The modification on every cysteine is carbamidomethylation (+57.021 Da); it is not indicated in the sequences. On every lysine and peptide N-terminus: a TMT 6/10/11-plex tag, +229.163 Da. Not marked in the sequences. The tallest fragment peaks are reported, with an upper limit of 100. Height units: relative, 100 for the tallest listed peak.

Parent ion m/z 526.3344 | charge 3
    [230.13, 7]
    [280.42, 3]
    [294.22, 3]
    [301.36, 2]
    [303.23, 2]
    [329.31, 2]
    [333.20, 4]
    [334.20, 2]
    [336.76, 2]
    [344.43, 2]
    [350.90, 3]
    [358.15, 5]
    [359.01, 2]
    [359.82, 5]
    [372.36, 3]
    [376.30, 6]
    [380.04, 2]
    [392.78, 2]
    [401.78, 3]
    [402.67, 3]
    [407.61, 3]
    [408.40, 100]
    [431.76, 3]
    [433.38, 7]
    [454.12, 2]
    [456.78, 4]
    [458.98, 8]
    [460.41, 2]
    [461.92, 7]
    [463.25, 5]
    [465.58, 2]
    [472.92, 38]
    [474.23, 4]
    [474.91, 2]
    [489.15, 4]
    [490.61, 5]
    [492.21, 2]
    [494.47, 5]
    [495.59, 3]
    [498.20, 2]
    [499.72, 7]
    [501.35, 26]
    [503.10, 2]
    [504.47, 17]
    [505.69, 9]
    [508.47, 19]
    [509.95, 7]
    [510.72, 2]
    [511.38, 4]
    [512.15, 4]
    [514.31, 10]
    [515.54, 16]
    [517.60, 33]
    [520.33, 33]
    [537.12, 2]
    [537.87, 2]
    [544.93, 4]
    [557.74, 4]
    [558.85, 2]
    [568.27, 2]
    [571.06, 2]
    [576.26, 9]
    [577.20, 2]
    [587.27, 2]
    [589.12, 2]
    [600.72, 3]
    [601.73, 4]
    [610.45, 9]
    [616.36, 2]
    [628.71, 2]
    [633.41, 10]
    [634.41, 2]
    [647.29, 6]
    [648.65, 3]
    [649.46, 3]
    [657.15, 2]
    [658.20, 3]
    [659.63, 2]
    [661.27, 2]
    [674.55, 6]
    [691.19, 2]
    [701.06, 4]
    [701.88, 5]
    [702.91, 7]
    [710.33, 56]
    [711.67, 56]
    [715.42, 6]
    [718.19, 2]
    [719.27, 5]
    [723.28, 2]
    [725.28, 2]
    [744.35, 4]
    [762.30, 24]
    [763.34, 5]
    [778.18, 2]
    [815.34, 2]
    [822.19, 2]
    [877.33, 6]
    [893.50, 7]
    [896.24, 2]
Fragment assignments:
376.30,y1 +K
463.25,y2 +S
520.33,y3 +G
633.41,y4 +L
762.30,y5 +E
408.40,b3^2 +KLD
472.92,b4^2 +E
634.41,y4 isotope
763.34,y5 isotope
Assignment: KLDELGSK (99%)
PTMs: only the fixed ones | Formula: C62[13C]12H128N13[15N]3O20 | Calculated mass: 1575.9804 Da | Matched intensity: 30% | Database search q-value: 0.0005 | Protein's organism: Homo sapiens

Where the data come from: Sample source (organism): Homo sapiens. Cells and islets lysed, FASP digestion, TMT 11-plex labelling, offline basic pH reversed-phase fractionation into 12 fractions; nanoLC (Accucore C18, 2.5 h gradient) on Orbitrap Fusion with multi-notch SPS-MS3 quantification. The sample: run type: fraction series; material: hiPSC-derived pancreatic endocrine cells and adult pancreatic islets (mixed in TMT pool); extract: basic pH reversed-phase peptide fraction. For digestion, trypsin was used. Acquisition details: instrument Orbitrap Fusion, fragmentation CID. Fragments were measured at unit resolution, so match them within 0.5 m/z.